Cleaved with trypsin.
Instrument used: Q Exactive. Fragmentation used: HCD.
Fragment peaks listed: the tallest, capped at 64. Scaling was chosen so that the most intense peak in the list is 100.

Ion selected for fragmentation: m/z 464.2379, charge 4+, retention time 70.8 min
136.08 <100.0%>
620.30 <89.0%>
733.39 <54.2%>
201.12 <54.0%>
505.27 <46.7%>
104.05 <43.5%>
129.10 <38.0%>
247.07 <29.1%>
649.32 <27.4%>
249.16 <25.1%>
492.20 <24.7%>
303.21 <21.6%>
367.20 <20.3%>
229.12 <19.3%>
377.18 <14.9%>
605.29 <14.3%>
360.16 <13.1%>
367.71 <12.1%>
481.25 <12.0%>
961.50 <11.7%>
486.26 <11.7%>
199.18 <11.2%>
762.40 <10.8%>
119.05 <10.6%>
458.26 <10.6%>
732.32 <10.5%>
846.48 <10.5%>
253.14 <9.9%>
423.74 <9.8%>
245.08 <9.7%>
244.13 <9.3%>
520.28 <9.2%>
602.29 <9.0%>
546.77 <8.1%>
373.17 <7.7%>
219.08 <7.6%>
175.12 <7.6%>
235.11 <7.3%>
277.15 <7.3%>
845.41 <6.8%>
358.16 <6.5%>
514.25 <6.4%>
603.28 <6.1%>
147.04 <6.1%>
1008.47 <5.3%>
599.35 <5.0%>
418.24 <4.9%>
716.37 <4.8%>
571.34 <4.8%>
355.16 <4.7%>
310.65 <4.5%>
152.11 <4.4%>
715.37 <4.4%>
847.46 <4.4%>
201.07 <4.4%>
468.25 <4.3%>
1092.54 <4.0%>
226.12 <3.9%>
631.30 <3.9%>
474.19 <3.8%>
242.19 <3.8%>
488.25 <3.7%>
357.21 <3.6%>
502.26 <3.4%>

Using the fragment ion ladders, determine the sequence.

Precursor neutral mass is 1852.922 Da (m/z 464.2379, charge state 4+).

y series from the C-terminal end, starting value H2O + H+ (19.018):
y2 303.21: +284.19 = possibly K + R
y3 418.24: +115.03 = D
y4 505.27: +87.03 = S
y5 620.30: +115.03 = D
y6 733.39: +113.09 = L/I
y7 846.48: +113.09 = L/I
y8 961.50: +115.02 = D
y9 1092.54: +131.04 = M
From the last y ion to the intact peptide (MH+): 761.39 = an unresolved gap

b ions in order from the N-terminus, measured from a proton (1.007):
b2 277.15: +276.14 = possibly L/I + Y
b4 520.28: +243.13 = possibly D + K, or R + S
b5 649.32: +129.04 = E
b6 762.40: +113.08 = L/I
b8 1008.47: +246.07 = possibly D + M

Sequence with mass gaps: <276.14><243.13>ELMDLLDSD<284.19>. Read L as L or I.

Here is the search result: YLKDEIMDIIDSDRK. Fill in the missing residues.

Gap 276.14 -> YL (276.147)
Gap 243.13 -> KD (243.122)
Gap 284.19 -> RK (284.196)
The whole peptide comes to 1852.924 Da, against 1852.922 measured.

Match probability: 0.99
Peak annotations: 136.08: immonium Y; 620.30: y5; 733.39: y6; 201.12: int(DI-CO); 505.27: y4; 104.05: immonium M; 129.10: y1-H2O; 247.07: int(MD); 649.32: b5; 249.16: a2; 303.21: y2; 367.20: y6 2+; 229.12: int(DI); 360.16: int(IMD); 481.25: y8 2+; 961.50: y8; 486.26: int(LKDE); 762.40: b6; 846.48: y7; 253.14: y4 2+; 423.74: y7 2+; 245.08: int(DE); 244.13: int(KD); 520.28: b4; 602.29: y5-H2O; 546.77: y9 2+; 373.17: int(KDE); 219.08: int(MD-CO); 277.15: b2; 845.41: b14-H2O 2+; 358.16: int(DEI); 603.28: y5-NH3; 1008.47: b8; 418.24: y3; 355.16: int(KDE-H2O); 310.65: y5 2+; 152.11: y2 2+; 715.37: y6-H2O; 1092.54: y9; 631.30: b5-H2O; 474.19: int(DSDR); 242.19: int(LK); 488.25: y4-NH3; 357.21: int(LKD); 502.26: b4-H2O